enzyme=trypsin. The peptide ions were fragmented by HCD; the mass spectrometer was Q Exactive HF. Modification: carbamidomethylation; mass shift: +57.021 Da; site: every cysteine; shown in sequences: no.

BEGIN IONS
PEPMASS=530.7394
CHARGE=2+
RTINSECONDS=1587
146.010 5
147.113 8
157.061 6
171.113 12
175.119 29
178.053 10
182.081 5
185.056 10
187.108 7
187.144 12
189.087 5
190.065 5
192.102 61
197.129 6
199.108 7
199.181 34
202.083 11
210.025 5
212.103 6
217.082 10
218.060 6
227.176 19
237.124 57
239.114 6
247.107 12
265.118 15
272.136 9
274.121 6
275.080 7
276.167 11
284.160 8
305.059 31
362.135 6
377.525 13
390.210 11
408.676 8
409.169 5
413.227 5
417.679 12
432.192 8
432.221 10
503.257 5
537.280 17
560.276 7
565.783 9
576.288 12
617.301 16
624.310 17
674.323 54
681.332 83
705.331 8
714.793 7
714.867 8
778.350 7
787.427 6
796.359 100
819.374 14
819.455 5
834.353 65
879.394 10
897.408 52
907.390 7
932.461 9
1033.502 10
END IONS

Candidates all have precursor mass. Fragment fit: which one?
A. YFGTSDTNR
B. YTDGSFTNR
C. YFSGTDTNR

B, which is YTDGSFTNR.

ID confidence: 99%
Fragment matches: 175.119 y1; 390.210 y3; 537.280 y4; 624.310 y5; 681.332 y6; 796.359 y7; 897.408 y8; 265.118 b2; 272.136 y2-NH3; 778.350 y7-H2O; 879.394 y8-H2O; 247.107 b2-H2O; 362.135 b3-H2O; 237.124 a2; 189.087 internal-TD-CO; 217.082 internal-TD